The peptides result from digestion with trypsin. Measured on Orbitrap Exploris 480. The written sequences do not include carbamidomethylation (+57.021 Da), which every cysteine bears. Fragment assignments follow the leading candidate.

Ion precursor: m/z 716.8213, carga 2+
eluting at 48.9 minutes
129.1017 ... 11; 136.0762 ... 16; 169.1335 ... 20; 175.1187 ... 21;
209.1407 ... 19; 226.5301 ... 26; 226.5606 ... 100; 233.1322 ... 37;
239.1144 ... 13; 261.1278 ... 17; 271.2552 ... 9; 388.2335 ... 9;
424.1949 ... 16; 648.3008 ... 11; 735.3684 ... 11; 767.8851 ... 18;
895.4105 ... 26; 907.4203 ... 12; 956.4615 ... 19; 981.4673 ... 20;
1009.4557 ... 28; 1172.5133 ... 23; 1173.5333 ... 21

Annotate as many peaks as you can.
233.1322	a2
1009.4557	y8
895.4105	y7
1172.5133	y9
175.1187	y1
261.1278	b2
136.0762	imm(Y)
424.1949	b3
735.3684	y6
388.2335	y3

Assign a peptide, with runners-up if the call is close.
M(+15.99)LYNCFEANVR [99%]

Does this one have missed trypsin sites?
Missed sites: 0.

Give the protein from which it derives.
Pyruvate carboxylase (FOMPIDRAFT_1023509, S8FHS0, Fomitopsis schrenkii), residues 866 to 876.